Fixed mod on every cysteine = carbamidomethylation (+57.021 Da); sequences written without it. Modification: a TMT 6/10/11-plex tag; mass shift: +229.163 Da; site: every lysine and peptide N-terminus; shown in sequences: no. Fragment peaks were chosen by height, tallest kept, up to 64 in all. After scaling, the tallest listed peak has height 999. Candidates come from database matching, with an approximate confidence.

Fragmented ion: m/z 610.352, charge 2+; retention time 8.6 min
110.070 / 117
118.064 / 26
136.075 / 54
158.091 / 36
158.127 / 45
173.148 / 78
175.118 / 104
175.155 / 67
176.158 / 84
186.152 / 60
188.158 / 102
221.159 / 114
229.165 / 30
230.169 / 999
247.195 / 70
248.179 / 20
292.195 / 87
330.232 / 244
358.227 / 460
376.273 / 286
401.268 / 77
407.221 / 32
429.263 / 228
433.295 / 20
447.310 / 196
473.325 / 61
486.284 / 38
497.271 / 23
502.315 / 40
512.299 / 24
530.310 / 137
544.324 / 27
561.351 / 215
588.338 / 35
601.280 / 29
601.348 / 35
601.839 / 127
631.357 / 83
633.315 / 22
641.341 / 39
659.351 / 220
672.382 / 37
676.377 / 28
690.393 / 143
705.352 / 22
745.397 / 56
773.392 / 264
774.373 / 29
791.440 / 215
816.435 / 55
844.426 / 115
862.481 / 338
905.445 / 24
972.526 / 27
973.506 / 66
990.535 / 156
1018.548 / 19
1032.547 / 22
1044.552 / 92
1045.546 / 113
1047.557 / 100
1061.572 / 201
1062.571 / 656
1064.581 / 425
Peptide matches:
1. QATENAK	99%
PTMs: only the fixed ones | Molecular formula: C46[13C]8H92N12[15N]2O17 | Monoisotopic mass: 1218.6974 Da | Matched intensity: 58% | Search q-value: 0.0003
Peak labels: 230.169: whole tag | 330.232: a1 | 358.227: b1 | 376.273: y1 | 401.268: a2 | 429.263: b2 | 447.310: y2 | 502.315: a3 | 512.299: b3-H2O | 530.310: b3 | 544.324: y3-NH3 | 561.351: y3 | 601.348: precursor-H2O 2+ | 601.839: precursor-NH3 2+ | 631.357: a4 | 641.341: b4-H2O | 659.351: b4 | 672.382: y4-H2O | 690.393: y4 | 745.397: a5 | 773.392: b5 | 791.440: y5 | 816.435: a6 | 844.426: b6 | 862.481: y6

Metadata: The protease here was trypsin. Fragmentation mode: HCD.